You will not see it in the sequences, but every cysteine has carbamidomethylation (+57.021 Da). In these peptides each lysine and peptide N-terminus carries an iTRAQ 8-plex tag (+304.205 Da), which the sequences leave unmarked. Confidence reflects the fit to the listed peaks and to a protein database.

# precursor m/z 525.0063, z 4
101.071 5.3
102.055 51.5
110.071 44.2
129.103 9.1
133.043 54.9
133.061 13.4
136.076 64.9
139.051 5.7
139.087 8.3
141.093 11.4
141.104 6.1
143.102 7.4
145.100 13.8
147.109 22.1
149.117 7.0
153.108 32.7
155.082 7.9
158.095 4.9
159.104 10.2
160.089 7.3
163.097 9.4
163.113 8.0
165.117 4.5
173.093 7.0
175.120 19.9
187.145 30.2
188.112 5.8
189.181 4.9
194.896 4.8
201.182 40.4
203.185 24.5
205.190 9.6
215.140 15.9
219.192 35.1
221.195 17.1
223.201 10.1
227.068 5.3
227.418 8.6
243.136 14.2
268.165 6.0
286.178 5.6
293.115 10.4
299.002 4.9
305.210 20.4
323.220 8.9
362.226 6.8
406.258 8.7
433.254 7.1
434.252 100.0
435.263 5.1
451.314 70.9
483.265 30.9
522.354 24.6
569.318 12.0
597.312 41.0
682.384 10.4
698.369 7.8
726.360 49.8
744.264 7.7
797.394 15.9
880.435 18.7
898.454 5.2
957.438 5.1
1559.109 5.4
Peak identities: imm E at 102.055, imm C(cam) at 133.043, imm Y at 136.076, tag ion at 305.210, a1 at 406.258, b1 at 434.252, y1 at 451.314, y2 at 522.354, a2 at 569.318, b2 at 597.312, y3 at 682.384, a3 at 698.369, b3 at 726.360, b4 at 797.394, b5-H2O at 880.435, b5 at 898.454, y5 at 957.438
Top hit: EYEATLEDCCAK - high
PTMs: only the fixed ones
Error: -2.6 ppm
Explained intensity: 49%
Backbone bonds with an ion: 9 of 11
Neutral mass: 2095.996 Da

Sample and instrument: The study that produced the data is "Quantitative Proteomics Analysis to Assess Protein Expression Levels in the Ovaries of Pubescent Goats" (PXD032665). The sample analysed here came from Capra hircus. Sample conditions: strain: Anhui white goat; material: ovary; itraq mix: prepubertal and pubertal ovaries. Protease for the digest: trypsin. Instrument for these spectra: Q Exactive HF.